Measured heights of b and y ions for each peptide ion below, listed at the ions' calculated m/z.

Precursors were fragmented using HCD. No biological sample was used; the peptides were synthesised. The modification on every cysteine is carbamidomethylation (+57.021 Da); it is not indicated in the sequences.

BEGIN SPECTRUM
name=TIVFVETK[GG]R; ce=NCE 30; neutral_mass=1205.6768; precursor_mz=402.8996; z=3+
- 175.1190 19 (y1)
- 215.1390 49 (b2)
- 259.6559 2 (y3++)
- 314.2074 15 (b3)
- 373.7114 6 (y5++)
- 417.2568 12 (y2)
- 447.2456 6 (y6++)
- 461.2758 13 (b4)
- 518.3045 51 (y3)
- 647.3471 95 (y4)
- 689.3868 15 (b6)
- 746.4155 100 (y5)
- 893.4839 28 (y6)
END SPECTRUM

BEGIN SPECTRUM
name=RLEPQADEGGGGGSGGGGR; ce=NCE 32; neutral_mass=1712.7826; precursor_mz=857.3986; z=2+
- 175.1190 8 (y1)
- 270.1924 7 (b2)
- 346.1833 4 (y4)
- 399.2350 73 (b3)
- 403.2048 4 (y5)
- 490.2368 4 (y6)
- 547.2583 4 (y7)
- 604.2798 4 (y8)
- 624.3464 8 (b5)
- 658.2847 12 (y16++)
- 695.3835 8 (b6)
- 718.3227 4 (y10)
- 775.3442 37 (y11)
- 810.4105 95 (b7)
- 904.3867 100 (y12)
- 939.4531 27 (b8)
- 996.4745 4 (b9)
- 1019.4137 10 (y13)
- 1053.4960 4 (b10)
- 1090.4508 5 (y14)
- 1110.5175 10 (b11)
- 1167.5389 4 (b12)
- 1224.5603 5 (b13)
- 1311.5924 7 (b14)
- 1315.5621 62 (y16)
- 1368.6139 4 (b15)
- 1425.6353 4 (b16)
- 1444.6047 7 (y17)
- 1482.6567 4 (b17)
- 1539.6782 8 (b18)
- 1557.6888 18 (y18)
END SPECTRUM

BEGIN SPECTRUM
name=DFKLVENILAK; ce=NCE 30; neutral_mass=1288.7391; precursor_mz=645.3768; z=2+
- 147.1128 19 (y1)
- 218.1499 29 (y2)
- 263.1026 8 (b2)
- 331.2340 18 (y3)
- 391.1976 15 (b3)
- 444.3181 4 (y4)
- 480.2635 3 (b8++)
- 504.2816 43 (b4)
- 514.3292 83 (y9++)
- 558.3610 9 (y5)
- 587.8633 52 (y10++)
- 603.3501 15 (b5)
- 687.4036 40 (y6)
- 732.3926 9 (b6)
- 786.4720 84 (y7)
- 899.5560 100 (y8)
- 959.5197 11 (b8)
- 1072.6038 5 (b9)
- 1143.6409 2 (b10)
END SPECTRUM

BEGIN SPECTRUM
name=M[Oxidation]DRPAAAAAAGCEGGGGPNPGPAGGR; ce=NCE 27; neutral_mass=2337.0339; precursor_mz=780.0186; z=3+
- 175.1190 2 (y1)
- 229.1295 3 (y5++)
- 232.1404 4 (y2)
- 289.1619 14 (y3)
- 306.1666 20 (y7++)
- 360.1990 2 (y4)
- 365.1711 5 (b7++)
- 400.6896 15 (b8++)
- 411.7145 13 (y9++)
- 419.1707 3 (b3)
- 436.2082 21 (b9++)
- 440.2252 7 (y10++)
- 457.2518 23 (y5)
- 468.7359 4 (y11++)
- 471.7267 16 (b10++)
- 497.2467 5 (y12++)
- 500.2375 8 (b11++)
- 514.2732 9 (y6)
- 525.7574 8 (y13++)
- 580.2528 4 (b12++)
- 587.2606 2 (b5)
- 590.2787 4 (y14++)
- 611.3260 100 (y7)
- 644.7741 3 (b13++)
- 658.2977 5 (b6)
- 670.2940 5 (y15++)
- 673.2848 4 (b14++)
- 698.8047 5 (y16++)
- 701.7955 4 (b15++)
- 725.3689 3 (y8)
- 729.3348 7 (b7)
- 730.3063 8 (b16++)
- 734.3233 4 (y17++)
- 758.8170 8 (b17++)
- 769.8419 1 (y18++)
- 800.3719 18 (b8)
- 805.3604 1 (y19++)
- 807.3434 2 (b18++)
- 822.4217 24 (y9)
- 864.3649 14 (b19++)
- 871.4091 20 (b9)
- 879.4431 14 (y10)
- 936.4646 11 (y11)
- 941.4020 4 (b21++)
- 942.4462 26 (b10)
- 993.4861 13 (y12)
- 999.4677 16 (b11)
- 1025.4469 3 (b23++)
- 1050.5076 29 (y13)
- 1159.4983 7 (b12)
- 1179.5502 10 (y14)
- 1288.5409 9 (b13)
- 1339.5808 4 (y15)
- 1345.5624 5 (b14)
- 1396.6023 6 (y16)
- 1402.5839 5 (b15)
- 1459.6052 7 (b16)
- 1467.6394 2 (y17)
- 1516.6267 9 (b17)
- 1727.7224 6 (b19)
END SPECTRUM

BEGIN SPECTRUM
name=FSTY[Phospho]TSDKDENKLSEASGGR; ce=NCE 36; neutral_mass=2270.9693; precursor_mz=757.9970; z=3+
- 175.1190 9 (y1)
- 235.1077 11 (b2)
- 289.1619 3 (y3)
- 376.1939 11 (y4)
- 447.2310 26 (y5)
- 576.2736 19 (y6)
- 663.3057 100 (y7)
- 695.8497 15 (y13++)
- 753.3632 3 (y14++)
- 776.3897 65 (y8)
- 796.8792 16 (y15++)
- 847.4030 18 (y16++)
- 904.4847 11 (y9)
- 968.9178 5 (y17++)
- 1018.5276 11 (y10)
- 1019.4417 5 (y18++)
- 1062.9576 3 (y19++)
- 1147.5702 10 (y11)
- 1262.5972 8 (y12)
END SPECTRUM

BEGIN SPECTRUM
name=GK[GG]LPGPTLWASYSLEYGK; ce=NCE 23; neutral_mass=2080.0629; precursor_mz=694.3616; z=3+
- 147.1128 3 (y1)
- 204.1343 12 (y2)
- 300.1666 20 (b2)
- 367.1976 18 (y3)
- 383.2163 4 (b7++)
- 413.2507 65 (b3)
- 430.2134 5 (y7++)
- 439.7584 8 (b8++)
- 473.7295 4 (y8++)
- 496.2402 13 (y4)
- 509.2480 3 (y9++)
- 510.3035 5 (b4)
- 532.7980 25 (b9++)
- 567.3250 6 (b5)
- 568.3166 34 (b10++)
- 602.2877 30 (y10++)
- 609.3243 17 (y5)
- 611.8326 11 (b11++)
- 658.8297 5 (y11++)
- 693.3643 6 (b12++)
- 696.3563 44 (y6)
- 736.8802 5 (b13++)
- 757.8799 5 (y13++)
- 765.4254 20 (b7)
- 786.3907 4 (y14++)
- 793.4223 4 (b14++)
- 834.9171 61 (y15++)
- 857.9436 7 (b15++)
- 859.4196 34 (y7)
- 878.5094 56 (b8)
- 891.4590 22 (y16++)
- 939.4753 3 (b16++)
- 946.4517 100 (y8)
- 1017.4888 79 (y9)
- 1064.5887 10 (b9)
- 1135.6259 5 (b10)
- 1203.5681 31 (y10)
- 1222.6578 3 (b11)
- 1316.6521 4 (y11)
END SPECTRUM

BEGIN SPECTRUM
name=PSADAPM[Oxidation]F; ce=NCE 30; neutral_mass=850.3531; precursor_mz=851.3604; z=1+
- 166.0863 3 (y1)
- 185.0921 5 (b2)
- 256.1292 2 (b3)
- 313.1216 7 (y2)
- 371.1561 10 (b4)
- 410.1744 100 (y3)
- 442.1932 19 (b5)
- 481.2115 8 (y4)
- 539.2460 3 (b6)
END SPECTRUM

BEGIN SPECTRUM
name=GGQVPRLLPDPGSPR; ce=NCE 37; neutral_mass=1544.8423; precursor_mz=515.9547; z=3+
- 115.0502 7 (b2)
- 175.1190 8 (y1)
- 243.1088 13 (b3)
- 257.1426 12 (y5++)
- 272.1717 4 (y2)
- 342.1772 1 (b4)
- 359.2037 3 (y3)
- 416.2252 9 (y4)
- 513.2780 100 (y5)
- 595.3311 6 (b6)
- 602.8435 10 (y11++)
- 628.3049 2 (y6)
- 652.3777 3 (y12++)
- 708.4152 7 (b7)
- 716.4070 2 (y13++)
- 725.3577 7 (y7)
- 821.4992 7 (b8)
- 1033.5789 5 (b10)
END SPECTRUM

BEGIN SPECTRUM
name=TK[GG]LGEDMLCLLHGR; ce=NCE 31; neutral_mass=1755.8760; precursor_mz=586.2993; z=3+
- 175.1190 5 (y1)
- 185.1033 5 (y3++)
- 232.1404 24 (y2)
- 241.6453 5 (y4++)
- 298.1874 5 (y5++)
- 344.1928 23 (b2)
- 369.1993 46 (y3)
- 378.2027 16 (y6++)
- 379.6876 3 (b6++)
- 434.7447 10 (y7++)
- 445.2078 2 (b7++)
- 457.2769 17 (b3)
- 482.2834 43 (y4)
- 500.2650 11 (y8++)
- 501.7499 2 (b8++)
- 514.2984 2 (b4)
- 557.7784 10 (y9++)
- 581.7652 3 (b9++)
- 595.3674 40 (y5)
- 622.2997 7 (y10++)
- 643.3409 3 (b5)
- 650.8105 60 (y11++)
- 707.3525 100 (y12++)
- 755.3981 72 (y6)
- 758.3679 19 (b6)
- 763.3787 1 (b12++)
- 828.4214 6 (y13++)
- 868.4822 22 (y7)
- 889.4084 24 (b7)
- 999.5226 4 (y8)
- 1002.4924 11 (b8)
- 1114.5496 3 (y9)
- 1162.5231 4 (b9)
- 1275.6072 2 (b10)
- 1300.6136 1 (y11)
END SPECTRUM

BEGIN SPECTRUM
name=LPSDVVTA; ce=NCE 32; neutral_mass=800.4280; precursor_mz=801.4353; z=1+
- 191.1026 6 (y2)
- 211.1441 19 (b2)
- 290.1711 2 (y3)
- 298.1761 10 (b3)
- 413.2031 100 (b4)
- 512.2715 100 (b5)
- 611.3399 43 (b6)
- 688.3512 10 (y7)
- 712.3876 7 (b7)
END SPECTRUM